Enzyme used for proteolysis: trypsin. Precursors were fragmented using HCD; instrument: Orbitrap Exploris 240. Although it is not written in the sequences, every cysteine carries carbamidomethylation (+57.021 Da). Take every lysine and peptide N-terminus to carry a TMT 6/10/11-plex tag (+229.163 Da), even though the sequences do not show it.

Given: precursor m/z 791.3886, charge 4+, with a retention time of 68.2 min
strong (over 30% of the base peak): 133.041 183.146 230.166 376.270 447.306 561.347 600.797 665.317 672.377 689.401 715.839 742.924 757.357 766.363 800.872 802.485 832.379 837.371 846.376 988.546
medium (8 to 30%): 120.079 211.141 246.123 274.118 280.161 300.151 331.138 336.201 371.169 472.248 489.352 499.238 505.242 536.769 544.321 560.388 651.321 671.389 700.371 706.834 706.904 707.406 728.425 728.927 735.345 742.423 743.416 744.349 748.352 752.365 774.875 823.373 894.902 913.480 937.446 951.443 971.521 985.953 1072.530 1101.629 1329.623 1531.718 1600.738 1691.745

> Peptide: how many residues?
The peptide has 23 residues.

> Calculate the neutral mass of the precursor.
The neutral mass is 3161.525 Da, from (m/z − 1.00728) × 4.

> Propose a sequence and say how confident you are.
1. LREDAEEQETTCPICLGEIQNAK, 99%

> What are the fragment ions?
{"imm. C(cam)": 133.041, "internal PI-CO": 183.146, "internal PI": 211.141, "intact tag": 230.166, "internal IC-CO": 246.123, "internal IC": 274.118, "internal LGE": 300.151, "internal CLG": 331.138, "internal CPI": 371.169, "y1": 376.270, "y2": 447.306, "b6^2": 472.248, "b7^2": 536.769, "y3-NH3": 544.321, "y3": 561.347, "b8^2": 600.797, "b9^2": 665.317, "y4-H2O": 671.389, "y4-NH3": 672.377, "y4": 689.401, "b10-H2O^2": 706.834, "b10^2": 715.839, "b4": 743.416, "b11-H2O^2": 757.357, "b11^2": 766.363, "y5": 802.485, "b12-H2O^2": 837.371, "b12^2": 846.376, "b13^2": 894.902, "b14^2": 951.443, "y7-NH3": 971.521, "y7": 988.546, "b7": 1072.530, "y8": 1101.629, "b9": 1329.623, "b11": 1531.718, "b12": 1691.745}

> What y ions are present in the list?
y1, y2, y3, y4, y5, y7 and y8.

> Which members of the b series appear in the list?
b4, b6, b7, b8, b9, b10, b11, b12, b13 and b14.

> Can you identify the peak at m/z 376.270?
The signal at m/z 376.270 is annotated y1: the last residue (K), charge 1+.